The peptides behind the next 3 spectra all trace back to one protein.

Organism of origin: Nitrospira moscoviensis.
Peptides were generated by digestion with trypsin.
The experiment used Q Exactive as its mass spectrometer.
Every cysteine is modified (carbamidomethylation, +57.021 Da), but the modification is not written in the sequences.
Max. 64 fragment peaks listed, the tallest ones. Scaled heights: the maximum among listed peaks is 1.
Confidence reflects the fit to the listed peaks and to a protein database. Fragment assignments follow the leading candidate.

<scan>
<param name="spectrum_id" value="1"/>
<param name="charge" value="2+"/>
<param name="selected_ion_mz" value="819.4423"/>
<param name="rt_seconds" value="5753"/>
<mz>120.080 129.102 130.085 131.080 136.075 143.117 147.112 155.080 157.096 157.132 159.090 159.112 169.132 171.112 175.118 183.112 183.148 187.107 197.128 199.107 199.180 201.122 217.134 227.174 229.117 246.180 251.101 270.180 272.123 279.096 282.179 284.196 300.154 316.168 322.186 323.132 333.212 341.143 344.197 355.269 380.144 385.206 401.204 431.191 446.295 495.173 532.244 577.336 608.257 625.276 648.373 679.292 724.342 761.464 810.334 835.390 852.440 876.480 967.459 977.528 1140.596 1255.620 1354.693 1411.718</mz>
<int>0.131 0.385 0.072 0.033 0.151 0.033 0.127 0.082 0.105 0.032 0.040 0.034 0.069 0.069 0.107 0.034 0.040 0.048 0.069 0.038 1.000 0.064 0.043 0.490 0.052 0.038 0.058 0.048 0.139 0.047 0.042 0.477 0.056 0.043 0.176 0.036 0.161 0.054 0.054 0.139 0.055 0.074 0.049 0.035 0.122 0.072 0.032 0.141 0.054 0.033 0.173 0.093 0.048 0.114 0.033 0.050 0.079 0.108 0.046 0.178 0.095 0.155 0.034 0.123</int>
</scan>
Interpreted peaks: y1 at 147.112; y2 at 246.180; y3 at 333.212; y4 at 446.295; y5 at 577.336; y6 at 648.373; y7 at 761.464; y8 at 876.480; y9 at 977.528; y10 at 1140.596; y11 at 1255.620; y12 at 1354.693; y13 at 1411.718; b2 at 227.174; b3 at 284.196; y1-H2O at 129.102; y1-NH3 at 130.085; a2 at 199.180; internal-LG-CO at 143.117; internal-GV at 157.096; internal-SV-CO at 159.112; internal-LG at 171.112; internal-LS-H2O at 183.112; internal-SV at 187.107; internal-LS at 201.122; internal-DI at 229.117; internal-DY-CO at 251.101; internal-LGV at 270.180; internal-GVD at 272.123; internal-DY at 279.096; internal-DIA at 300.154; internal-IAM at 316.168; internal-DYT at 380.144; internal-LGVD at 385.206; internal-TDIA at 401.204; internal-DIAM at 431.191; internal-DYTD at 495.173; imm. Y at 136.075
Proposed sequence: LLGVDYTDIAMLSVK
How sure: near certain, 99%
Apparently also in the isolation window: QAGTSNPVFMLDEVDKVGMDFR [z=3] - y1 at 175.118; y2 at 322.186; y5 at 625.276; y6 at 724.342; y7 at 852.440; y8 at 967.459

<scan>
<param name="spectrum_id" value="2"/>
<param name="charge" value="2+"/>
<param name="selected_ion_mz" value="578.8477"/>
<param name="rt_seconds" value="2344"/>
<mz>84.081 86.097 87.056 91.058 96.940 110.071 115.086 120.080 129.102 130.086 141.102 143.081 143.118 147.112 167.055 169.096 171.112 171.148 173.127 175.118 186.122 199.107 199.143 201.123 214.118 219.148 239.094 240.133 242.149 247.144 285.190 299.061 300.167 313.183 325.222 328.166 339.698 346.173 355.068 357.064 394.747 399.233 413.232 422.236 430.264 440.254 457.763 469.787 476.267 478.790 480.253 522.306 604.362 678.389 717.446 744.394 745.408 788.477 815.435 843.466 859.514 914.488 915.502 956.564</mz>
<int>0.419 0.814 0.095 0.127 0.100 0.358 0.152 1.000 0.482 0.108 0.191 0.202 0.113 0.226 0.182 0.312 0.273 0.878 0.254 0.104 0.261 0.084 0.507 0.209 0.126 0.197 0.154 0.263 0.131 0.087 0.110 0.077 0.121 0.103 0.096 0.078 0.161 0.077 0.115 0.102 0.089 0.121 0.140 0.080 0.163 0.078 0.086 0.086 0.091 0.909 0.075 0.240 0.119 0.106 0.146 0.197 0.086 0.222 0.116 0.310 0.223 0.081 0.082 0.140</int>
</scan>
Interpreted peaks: y1 at 147.112; y4 at 476.267; y5 at 604.362; y6 at 717.446; y7 at 788.477; y7++ at 394.747; y8 at 859.514; y8++ at 430.264; y9 at 956.564; y9++ at 478.790; y10++ at 522.306; b2 at 201.123; b5 at 440.254; y1-H2O at 129.102; y1-NH3 at 130.086; y9-H2O++ at 469.787; b5-H2O at 422.236; a2 at 173.127; internal-PAA at 240.133; imm. K-NH3 at 84.081; imm. L/I at 86.097
Proposed sequence: ISPAAIKDLTK
How sure: near certain, 99%

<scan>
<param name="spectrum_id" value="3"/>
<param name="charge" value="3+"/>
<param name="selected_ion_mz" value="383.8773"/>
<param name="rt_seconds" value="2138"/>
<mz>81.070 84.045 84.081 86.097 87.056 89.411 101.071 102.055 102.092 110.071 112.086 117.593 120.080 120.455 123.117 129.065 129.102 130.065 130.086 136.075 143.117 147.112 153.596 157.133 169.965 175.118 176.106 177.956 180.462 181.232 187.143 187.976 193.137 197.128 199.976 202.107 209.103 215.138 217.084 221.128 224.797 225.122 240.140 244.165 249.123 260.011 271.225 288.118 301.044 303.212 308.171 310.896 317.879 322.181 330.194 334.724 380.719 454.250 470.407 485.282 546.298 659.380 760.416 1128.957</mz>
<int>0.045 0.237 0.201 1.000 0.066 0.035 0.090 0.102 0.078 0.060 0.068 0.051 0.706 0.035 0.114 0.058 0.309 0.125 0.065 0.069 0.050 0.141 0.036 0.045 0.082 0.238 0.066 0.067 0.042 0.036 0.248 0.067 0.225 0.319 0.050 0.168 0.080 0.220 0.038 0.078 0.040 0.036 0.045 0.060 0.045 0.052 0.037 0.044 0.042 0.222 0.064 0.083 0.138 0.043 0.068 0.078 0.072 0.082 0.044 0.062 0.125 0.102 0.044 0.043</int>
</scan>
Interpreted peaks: y1 at 175.118; y2 at 303.212; y4 at 546.298; y5 at 659.380; y5++ at 330.194; y6++ at 380.719; y7++ at 454.250; b2-H2O at 225.122; a1 at 102.055; a2 at 215.138; internal-FT-CO at 221.128; internal-FT at 249.123; imm. E-H2O at 84.045; imm. K-NH3 at 84.081; imm. L/I at 86.097; imm. Q at 101.071; imm. R-NH3 at 112.086; imm. F at 120.080
Proposed sequence: ELFTLQDKR
How sure: near certain, 99%

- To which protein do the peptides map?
  DUF4340 domain-containing protein (NITMOv2_1172, A0A0K2G9H5).

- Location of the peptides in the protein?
  ISPAAIKDLTK (298-308), ELFTLQDKR (309-317), LLGVDYTDIAMLSVK (318-332).

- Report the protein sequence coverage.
  The sequence coverage is 35 of 457 residues, equal to 8%.